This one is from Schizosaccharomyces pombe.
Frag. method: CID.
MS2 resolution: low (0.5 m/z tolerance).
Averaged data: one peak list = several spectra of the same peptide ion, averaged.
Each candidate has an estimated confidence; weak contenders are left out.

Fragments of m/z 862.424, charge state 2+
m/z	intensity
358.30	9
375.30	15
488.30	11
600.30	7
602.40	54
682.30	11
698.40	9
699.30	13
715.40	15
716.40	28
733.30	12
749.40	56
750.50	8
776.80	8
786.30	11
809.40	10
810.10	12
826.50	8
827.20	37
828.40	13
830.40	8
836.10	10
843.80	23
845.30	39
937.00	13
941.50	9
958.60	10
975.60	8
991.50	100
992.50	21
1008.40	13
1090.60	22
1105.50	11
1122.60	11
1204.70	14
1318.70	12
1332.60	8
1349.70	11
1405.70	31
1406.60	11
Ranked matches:
1. NGFSNNVELFNLEAR 0.99
Mods: none
Molecular formula: C75H114N22O25
Theoretical neutral mass: 1722.8325 Da
Intensity explained: 68%
Protein's organism: Schizosaccharomyces pombe
Order not fixed by the main ion series: N1-F3, E8-L9, E13-R15
Assignments: y3 (375.30); y4 (488.30); y5 (602.40); b7-H2O (715.40); b7-NH3 (716.40); b7 (733.30); y6 (749.40); y6 M+1 (750.50); b8-NH3 (845.30); b9 (975.60); y8 (991.50); y8 M+1 (992.50); y9 (1090.60); b10-NH3 (1105.50); b10 (1122.60); y10 (1204.70); y11 (1318.70); b12-NH3 (1332.60); b12 (1349.70); y12 (1405.70); y12 M+1 (1406.60)